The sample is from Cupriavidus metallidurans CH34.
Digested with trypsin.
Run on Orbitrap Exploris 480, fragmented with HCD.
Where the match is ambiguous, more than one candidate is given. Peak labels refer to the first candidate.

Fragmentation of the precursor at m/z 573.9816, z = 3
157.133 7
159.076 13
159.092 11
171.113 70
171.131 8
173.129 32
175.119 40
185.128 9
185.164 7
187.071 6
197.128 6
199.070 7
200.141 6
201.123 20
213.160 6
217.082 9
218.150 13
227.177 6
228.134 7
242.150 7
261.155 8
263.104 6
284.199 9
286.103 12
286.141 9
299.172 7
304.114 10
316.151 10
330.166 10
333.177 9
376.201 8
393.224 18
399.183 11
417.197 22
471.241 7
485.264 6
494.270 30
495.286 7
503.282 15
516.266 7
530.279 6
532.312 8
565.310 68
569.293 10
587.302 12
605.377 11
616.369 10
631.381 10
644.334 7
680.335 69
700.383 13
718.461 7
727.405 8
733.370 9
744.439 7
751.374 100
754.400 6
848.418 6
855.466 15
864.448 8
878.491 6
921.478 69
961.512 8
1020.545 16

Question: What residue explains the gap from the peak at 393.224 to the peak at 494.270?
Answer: The residue mass of threonine (T) is 101.048, which matches the gap of 101.046.

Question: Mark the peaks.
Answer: 157.133 [internal-IA-CO], 159.076 [internal-AD-CO], 171.113 [b(2)], 173.129 [internal-LS-CO], 175.119 [y(1)], 185.128 [internal-IA], 185.164 [internal-VL-CO], 187.071 [internal-AD], 199.070 [internal-SE-H2O], 201.123 [internal-LS], 213.160 [internal-VL], 217.082 [internal-SE], 242.150 [internal-GIA], 284.199 [b(3)], 286.103 [internal-SSE-H2O], 304.114 [internal-SSE], 330.166 [internal-SEL], 376.201 [y(3)-NH3], 393.224 [y(3)], 417.197 [internal-LSSE], 494.270 [y(4)], 565.310 [y(5)], 569.293 [b(6)-H2O], 587.302 [b(6)], 680.335 [y(6)], 700.383 [b(7)], 733.370 [y(7)-H2O], 751.374 [y(7)], 864.448 [y(8)], 921.478 [y(9)], 1020.545 [y(10)]

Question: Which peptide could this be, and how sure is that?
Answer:
- AVLSSELVGIADATFAR | 99%

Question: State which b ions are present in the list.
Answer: b2, b3, b6 and b7.